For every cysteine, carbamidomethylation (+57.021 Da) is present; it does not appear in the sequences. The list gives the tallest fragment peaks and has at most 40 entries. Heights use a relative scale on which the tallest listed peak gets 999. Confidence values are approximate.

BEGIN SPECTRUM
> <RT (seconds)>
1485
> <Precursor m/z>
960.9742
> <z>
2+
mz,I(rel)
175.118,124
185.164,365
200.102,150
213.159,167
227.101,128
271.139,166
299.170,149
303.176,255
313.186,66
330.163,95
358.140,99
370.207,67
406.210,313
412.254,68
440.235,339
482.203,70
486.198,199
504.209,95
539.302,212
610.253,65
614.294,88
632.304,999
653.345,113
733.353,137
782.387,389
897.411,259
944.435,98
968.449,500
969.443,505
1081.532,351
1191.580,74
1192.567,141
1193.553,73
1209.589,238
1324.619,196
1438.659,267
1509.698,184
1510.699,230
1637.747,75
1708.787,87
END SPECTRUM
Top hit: VIAGAANN[Deamidated]QLADENVHGAR (high, 99%)
Elemental formula: C79H129N27O29
Theoretical neutral mass: 1919.9450 Da
Error: -5.8 ppm
Explained intensity: 61%
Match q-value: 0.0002
Protein match: Leucine dehydrogenase (Fjoh_2201, A5FHT8)
Protein positions: 294-312
Measured neutral mass: 1919.934 Da
Marked peaks: y_9 (968.449); y_7 (782.387); a_2 (185.164); y_10 (1081.532); y_4 (440.235); y_13 (1438.659); y_8 (897.411); y_3 (303.176); y_11 (1209.589); y_14 iso1 (1510.699); y_5 (539.302); y_12 (1324.619); y_14 (1509.698); b_2 (213.159); internal AGAA (271.139); internal AGA (200.102); y_11-NH3 (1192.567); y_1 (175.118); y_6 (653.345); y_17 (1708.787); y_16 (1637.747); y_11-H2O (1191.580); b_5 (412.254); internal QLA (313.186)

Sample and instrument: This sample is of Flavobacterium johnsoniae UW101 origin. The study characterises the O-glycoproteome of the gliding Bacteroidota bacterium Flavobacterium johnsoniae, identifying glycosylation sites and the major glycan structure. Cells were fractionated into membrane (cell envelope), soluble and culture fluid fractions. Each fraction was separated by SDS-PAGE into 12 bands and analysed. Recorded for this sample: strain: UW101; material: soluble fraction; extract: SDS-PAGE gel bands, trypsin digest. Protein digestion was performed with trypsin. Spectra were acquired on Orbitrap Fusion Lumos.